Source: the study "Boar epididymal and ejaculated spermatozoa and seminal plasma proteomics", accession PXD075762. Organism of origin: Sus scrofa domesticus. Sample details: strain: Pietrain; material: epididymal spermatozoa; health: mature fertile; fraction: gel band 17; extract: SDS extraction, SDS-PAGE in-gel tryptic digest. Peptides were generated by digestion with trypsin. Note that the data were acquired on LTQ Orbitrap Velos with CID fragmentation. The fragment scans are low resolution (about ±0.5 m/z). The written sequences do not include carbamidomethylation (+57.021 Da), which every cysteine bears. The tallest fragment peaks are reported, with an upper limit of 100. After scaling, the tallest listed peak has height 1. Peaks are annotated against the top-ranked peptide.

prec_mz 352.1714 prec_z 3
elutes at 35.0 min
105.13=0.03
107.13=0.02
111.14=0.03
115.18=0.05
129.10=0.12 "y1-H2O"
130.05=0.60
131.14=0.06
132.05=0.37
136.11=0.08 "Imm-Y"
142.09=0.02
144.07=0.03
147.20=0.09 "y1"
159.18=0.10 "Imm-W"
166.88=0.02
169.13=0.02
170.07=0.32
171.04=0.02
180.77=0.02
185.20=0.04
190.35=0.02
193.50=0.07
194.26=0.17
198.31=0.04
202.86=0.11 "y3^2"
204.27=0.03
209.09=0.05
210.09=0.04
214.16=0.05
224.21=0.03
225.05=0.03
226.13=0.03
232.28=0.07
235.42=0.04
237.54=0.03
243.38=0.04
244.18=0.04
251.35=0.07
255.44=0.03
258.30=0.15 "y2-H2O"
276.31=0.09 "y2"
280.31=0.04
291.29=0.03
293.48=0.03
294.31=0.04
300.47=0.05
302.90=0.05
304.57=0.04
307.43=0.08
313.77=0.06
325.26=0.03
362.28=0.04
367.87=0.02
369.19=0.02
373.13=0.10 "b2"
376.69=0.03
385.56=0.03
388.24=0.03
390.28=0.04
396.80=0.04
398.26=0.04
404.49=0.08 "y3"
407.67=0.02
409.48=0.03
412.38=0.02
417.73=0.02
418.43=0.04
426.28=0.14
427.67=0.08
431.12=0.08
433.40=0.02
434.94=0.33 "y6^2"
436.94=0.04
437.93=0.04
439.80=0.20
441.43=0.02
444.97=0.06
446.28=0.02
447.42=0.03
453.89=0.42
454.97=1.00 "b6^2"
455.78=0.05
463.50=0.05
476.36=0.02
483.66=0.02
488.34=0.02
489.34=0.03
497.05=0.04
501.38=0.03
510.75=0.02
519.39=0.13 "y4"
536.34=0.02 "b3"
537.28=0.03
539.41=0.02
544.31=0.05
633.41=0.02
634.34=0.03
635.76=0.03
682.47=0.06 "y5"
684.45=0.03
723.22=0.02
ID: WWYDKEK (very strong)
Modified residues: none | Chemical formula: C52H67N11O13 | Precursor error: +0.4 ppm | Matched intensity: 33% | Cleavages seen: 6 of 6